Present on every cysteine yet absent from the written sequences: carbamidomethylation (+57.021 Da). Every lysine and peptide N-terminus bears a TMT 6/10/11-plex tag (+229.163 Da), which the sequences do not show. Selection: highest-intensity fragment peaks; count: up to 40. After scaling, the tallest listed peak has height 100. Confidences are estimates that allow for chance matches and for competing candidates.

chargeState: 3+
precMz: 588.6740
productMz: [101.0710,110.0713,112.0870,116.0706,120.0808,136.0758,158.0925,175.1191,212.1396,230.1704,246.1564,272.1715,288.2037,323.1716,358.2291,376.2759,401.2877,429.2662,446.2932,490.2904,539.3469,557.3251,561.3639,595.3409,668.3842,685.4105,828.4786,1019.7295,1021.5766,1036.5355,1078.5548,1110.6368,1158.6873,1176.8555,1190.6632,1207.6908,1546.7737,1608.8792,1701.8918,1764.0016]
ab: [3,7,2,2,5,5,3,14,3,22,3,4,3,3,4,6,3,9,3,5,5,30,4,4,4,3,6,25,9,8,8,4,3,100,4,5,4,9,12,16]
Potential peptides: {"QAQPPQSLSLGRPR": "99%"}
Molecular formula: C73[13C]4H131N24[15N]O22
Matched intensity: 36%
Bonds covered: 7 of 13
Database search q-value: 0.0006
Protein match: Protein Daple (CCDC88C, Q9P219)
Protein positions: 1770-1783
Organism: Homo sapiens
Observed mass: 1763.000 Da
Order not fixed by the main ion series: P5-L8, S9-R12
Assigned peaks: 101.0710 -> Q immonium, 112.0870 -> R-NH3 immonium, 158.0925 -> y1-NH3, 175.1191 -> y1, 230.1704 -> whole tag, 272.1715 -> y2, 323.1716 -> QPP internal, 358.2291 -> b1, 429.2662 -> b2, 557.3251 -> b3, 595.3409 -> y11-H2O²⁺, 668.3842 -> y12²⁺, 685.4105 -> y6, 1110.6368 -> y10, 1190.6632 -> y11-NH3, 1207.6908 -> y11, 1764.0016 -> parent

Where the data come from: Species sampled: Homo sapiens. Proteolysis: trypsin. Instrument = Q Exactive HF-X. Processing: isotope clusters collapsed and converted to charge 1; other peaks left as measured.